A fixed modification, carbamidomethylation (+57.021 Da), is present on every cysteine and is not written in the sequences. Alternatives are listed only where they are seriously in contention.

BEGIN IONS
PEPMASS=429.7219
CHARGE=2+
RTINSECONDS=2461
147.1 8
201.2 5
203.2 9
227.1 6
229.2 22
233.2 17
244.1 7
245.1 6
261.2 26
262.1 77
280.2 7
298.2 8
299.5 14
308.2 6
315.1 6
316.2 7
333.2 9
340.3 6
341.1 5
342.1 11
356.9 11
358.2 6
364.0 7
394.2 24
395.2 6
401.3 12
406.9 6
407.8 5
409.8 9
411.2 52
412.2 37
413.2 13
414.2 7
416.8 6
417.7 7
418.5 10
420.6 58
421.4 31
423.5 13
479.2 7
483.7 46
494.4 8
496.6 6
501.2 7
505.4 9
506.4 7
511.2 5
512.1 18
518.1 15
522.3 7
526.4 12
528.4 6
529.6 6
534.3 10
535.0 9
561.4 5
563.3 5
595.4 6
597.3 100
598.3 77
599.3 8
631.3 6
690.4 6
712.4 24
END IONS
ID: IFPPAADQ
Assignment confidence: 99%
Chemical formula: C40H59N9O12 | Calculated mass: 857.4283 Da | Precursor mass error: +1.1 ppm | Precursor neutral mass: 857.429 Da | Cleavage: one end was not made by the enzyme
Ions assigned: y1 at 147.1; a2 at 233.2; b2 at 261.2; y2 at 262.1; y3-H2O at 315.1; y3-NH3 at 316.2; y3 at 333.2; b3-H2O at 340.3; parent-H2O^2 at 420.6; y5 at 501.2; b5 at 526.4; b6 at 597.3; y6 at 598.3; y6 M+1 at 599.3; b7 at 712.4

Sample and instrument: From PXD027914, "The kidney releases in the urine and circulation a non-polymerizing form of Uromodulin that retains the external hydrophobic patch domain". The origin of the sample is Homo sapiens. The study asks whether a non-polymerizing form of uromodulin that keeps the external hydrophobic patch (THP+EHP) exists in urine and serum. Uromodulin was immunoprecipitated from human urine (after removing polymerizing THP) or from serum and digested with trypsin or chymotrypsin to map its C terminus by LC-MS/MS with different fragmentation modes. Conditions of this sample: method: Orbitrap Fusion Lumos, chymotrypsin digest, CID. Proteins were digested with chymotrypsin. The experiment used CID for fragmentation. Expect fragment mass errors of up to 0.5 m/z.